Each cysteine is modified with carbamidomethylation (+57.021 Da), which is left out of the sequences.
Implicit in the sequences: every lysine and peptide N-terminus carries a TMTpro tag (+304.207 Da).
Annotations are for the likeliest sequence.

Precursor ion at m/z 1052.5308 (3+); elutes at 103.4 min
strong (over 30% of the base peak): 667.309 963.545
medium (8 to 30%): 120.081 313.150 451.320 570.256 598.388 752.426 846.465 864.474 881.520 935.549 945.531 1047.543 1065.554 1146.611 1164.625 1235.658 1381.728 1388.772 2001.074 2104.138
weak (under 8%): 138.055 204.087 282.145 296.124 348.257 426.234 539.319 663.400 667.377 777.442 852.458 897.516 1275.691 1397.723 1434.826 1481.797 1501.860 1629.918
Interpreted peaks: {"667.309": "y6", "963.545": "b7", "864.474": "b6", "945.531": "b7-H2O", "1388.772": "b11", "846.465": "b6-H2O", "570.256": "y5", "935.549": "a7", "313.150": "internal-PSQ", "2001.074": "b16", "120.081": "imm F", "663.400": "b4", "426.234": "internal-PSQI", "777.442": "b5", "1501.860": "b12", "1629.918": "b13", "1275.691": "b10", "667.377": "internal-PSQILQ", "282.145": "internal-PPS", "539.319": "internal-PSQIL"}
ID: STGLNSVPSQILQGQWAAQSMPPSFGY
Reliability: good
Close rivals: none
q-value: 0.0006 | Peptide ends: one end was not made by the enzyme | Order taken from the database: S1-L4, P8-Q10, G14-W16, A17-M21, P23-Y27

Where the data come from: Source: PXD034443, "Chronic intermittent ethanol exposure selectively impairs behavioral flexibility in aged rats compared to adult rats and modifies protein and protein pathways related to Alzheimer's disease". The biological source of the sample is Rattus norvegicus. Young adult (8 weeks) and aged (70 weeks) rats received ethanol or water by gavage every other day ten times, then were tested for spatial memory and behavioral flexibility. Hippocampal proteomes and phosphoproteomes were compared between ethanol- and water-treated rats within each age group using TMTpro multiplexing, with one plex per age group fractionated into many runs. The sample: material: hippocampus; time: aged (70 weeks old at start); tmt mix: ethanol gavage and water gavage rats; fraction: 11. Proteins were cut into peptides with trypsin. Acquisition instrument: Q Exactive HF.